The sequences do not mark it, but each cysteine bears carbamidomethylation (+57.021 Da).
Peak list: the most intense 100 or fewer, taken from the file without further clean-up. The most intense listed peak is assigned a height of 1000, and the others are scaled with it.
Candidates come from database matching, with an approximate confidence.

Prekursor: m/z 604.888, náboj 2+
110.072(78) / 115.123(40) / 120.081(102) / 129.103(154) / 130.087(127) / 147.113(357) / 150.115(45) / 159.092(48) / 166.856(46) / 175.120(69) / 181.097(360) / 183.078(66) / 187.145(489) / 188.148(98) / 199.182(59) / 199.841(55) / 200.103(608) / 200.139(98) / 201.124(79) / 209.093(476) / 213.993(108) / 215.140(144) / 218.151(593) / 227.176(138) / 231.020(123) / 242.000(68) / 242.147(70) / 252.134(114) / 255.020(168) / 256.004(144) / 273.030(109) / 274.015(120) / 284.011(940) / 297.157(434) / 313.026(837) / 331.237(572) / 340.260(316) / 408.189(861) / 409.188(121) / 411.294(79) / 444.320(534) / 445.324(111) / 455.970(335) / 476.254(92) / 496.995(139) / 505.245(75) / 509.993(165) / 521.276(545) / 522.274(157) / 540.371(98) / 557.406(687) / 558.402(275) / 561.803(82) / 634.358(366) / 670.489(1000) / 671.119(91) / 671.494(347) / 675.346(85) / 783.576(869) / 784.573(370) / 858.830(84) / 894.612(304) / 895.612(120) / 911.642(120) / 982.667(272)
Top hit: EPAQLLLLLAK (near certain)
Monoisotopic mass: 1207.7540 Da; Backbone bonds with an ion: 10 of 10; Observed mass: 1207.761 Da; Order not shown by the fragments: none
Fragment ions:
mz,ion
147.113,y1
218.151,y2
331.237,y3
444.320,y4
557.406,y5
670.489,y6
783.576,y7
911.642,y8
982.667,y9
540.371,y10^2
129.103,y1-18
130.087,y1-17
200.139,y2-18
201.124,y2-17
894.612,y8-17
209.093,b2-18
408.189,b4-18
521.276,b5-18
634.358,b6-18
199.182,internal LL-28
200.103,internal AQ
227.176,internal LL
297.157,internal PAQ
340.260,internal LLL
409.188,b4-18 13C
445.324,y4 13C
522.274,b5-18 13C
671.494,y6 13C
784.573,y7 13C
895.612,y8-17 13C

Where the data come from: The sample was taken from Homo sapiens. The protease used was trypsin. Fragmentation type: HCD.